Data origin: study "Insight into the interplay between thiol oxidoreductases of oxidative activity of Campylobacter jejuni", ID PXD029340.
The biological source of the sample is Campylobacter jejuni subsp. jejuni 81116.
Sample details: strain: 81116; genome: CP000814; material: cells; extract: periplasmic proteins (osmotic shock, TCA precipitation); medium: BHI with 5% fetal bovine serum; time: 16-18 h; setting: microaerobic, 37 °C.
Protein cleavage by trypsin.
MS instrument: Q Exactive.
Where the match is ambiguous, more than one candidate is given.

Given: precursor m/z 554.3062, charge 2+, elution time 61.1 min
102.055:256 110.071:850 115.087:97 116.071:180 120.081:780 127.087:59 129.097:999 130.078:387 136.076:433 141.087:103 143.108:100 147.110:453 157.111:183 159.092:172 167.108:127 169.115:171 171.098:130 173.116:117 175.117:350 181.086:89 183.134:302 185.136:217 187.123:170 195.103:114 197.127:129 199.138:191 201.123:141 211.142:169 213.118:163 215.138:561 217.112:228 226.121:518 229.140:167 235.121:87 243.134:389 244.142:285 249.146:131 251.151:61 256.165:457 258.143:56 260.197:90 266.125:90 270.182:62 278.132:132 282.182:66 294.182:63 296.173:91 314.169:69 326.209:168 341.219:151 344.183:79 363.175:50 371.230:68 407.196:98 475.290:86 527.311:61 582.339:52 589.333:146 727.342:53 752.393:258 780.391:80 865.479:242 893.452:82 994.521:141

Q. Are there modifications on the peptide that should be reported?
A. The answer is no.

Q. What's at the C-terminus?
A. Lysine, i.e. K.

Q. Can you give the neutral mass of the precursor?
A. From (m/z − 1.00728) × 2 we get 1106.598 Da.

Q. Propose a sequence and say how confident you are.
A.
1. IEIYNSQIK - 0.99

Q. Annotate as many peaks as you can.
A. a2 (215.138), imm Y (136.076), b2 (243.134), y6 (752.393), imm E (102.055), y7 (865.479), y4-H2O^2 (229.140), y5 (589.333), y8 (994.521), y2 (260.197), y4 (475.290), y3-NH3 (371.230)

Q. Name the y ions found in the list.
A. y2, y4, y5, y6, y7 and y8.

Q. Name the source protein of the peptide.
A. Sulfate adenylyltransferase (BG735_03435, A0A5T0Q1H7), residues 125 to 133; number of other genes with the same peptide: 17.

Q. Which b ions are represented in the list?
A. b2.